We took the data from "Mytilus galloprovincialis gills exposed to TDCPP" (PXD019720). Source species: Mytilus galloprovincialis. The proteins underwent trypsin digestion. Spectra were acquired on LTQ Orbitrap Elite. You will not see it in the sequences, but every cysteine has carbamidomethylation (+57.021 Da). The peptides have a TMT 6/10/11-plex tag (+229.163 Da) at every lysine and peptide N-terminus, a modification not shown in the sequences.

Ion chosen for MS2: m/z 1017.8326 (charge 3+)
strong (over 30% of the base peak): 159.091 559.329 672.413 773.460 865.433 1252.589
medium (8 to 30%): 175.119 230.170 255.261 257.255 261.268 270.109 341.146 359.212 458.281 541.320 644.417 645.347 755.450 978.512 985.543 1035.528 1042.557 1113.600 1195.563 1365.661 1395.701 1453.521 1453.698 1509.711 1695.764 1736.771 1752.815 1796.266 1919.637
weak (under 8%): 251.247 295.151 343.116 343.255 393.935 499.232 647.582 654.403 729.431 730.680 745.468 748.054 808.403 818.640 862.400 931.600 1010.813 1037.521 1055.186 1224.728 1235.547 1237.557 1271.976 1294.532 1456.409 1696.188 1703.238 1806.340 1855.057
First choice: EVTITPN(+0.98)GAWGGEGSLGCGIGYGYLHR [very likely, 95%]
Theoretical neutral mass: 3050.4759 Da; Share of listed intensity explained: 75%; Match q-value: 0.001; Species: Mytilus galloprovincialis; Precursor neutral mass: 3050.476 Da
Identified fragments:
m/z 159.091: Imm-W
m/z 175.119: y1
m/z 230.170: intact tag
m/z 270.109: int PN(+0.98)G
m/z 295.151: y2-NH3
m/z 341.146: int PN(+0.98)GA
m/z 359.212: b1
m/z 458.281: b2
m/z 541.320: b3-H2O
m/z 559.329: b3
m/z 644.417: a4
m/z 645.347: y5
m/z 654.403: b4-H2O
m/z 672.413: b4
m/z 745.468: a5
m/z 755.450: b5-H2O
m/z 773.460: b5
m/z 808.403: y6
m/z 865.433: y7
m/z 978.512: y8
m/z 985.543: b7
m/z 1035.528: y9
m/z 1042.557: b8
m/z 1113.600: b9
m/z 1195.563: y10
m/z 1235.547: y11-NH3
m/z 1252.589: y11
m/z 1365.661: y12
m/z 1395.701: b12-H2O
m/z 1509.711: y14
m/z 1695.764: y16
m/z 1752.815: y17